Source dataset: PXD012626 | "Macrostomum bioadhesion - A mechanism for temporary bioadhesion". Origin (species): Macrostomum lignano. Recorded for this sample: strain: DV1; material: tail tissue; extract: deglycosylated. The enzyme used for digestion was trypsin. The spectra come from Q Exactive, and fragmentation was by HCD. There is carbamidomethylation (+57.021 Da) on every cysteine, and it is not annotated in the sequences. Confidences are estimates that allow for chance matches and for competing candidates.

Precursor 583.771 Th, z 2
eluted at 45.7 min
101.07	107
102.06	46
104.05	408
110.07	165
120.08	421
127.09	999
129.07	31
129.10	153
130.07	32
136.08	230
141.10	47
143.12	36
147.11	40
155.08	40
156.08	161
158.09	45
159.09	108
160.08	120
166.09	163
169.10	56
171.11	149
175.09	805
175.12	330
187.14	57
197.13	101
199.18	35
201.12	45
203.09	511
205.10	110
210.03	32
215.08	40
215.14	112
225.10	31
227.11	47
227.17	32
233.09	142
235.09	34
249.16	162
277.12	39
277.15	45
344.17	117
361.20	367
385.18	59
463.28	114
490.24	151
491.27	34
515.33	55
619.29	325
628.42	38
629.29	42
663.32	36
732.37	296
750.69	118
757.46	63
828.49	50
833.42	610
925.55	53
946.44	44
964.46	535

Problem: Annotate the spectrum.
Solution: a2 (175.09); y6 (833.42); y7 (964.46); b2 (203.09); M immonium (104.05); y2 (361.20); y1 (175.12); y4 (619.29); y5 (732.37); y3 (490.24); int. MT (233.09); y2-NH3 (344.17); int. TL (215.14); int. MT-CO (205.10); W immonium (159.09); int. TL-H2O (197.13); int. TL-CO (187.14); E immonium (102.06); y1-NH3 (158.09); y7-H2O (946.44); int. MT-H2O (215.08)

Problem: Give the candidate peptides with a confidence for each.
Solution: AMMTLEEWR, very high

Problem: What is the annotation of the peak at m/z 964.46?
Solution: m/z 964.46 is due to y7, that is, the last 7 residues (MTLEEWR), charge 1+.

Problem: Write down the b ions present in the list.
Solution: b2.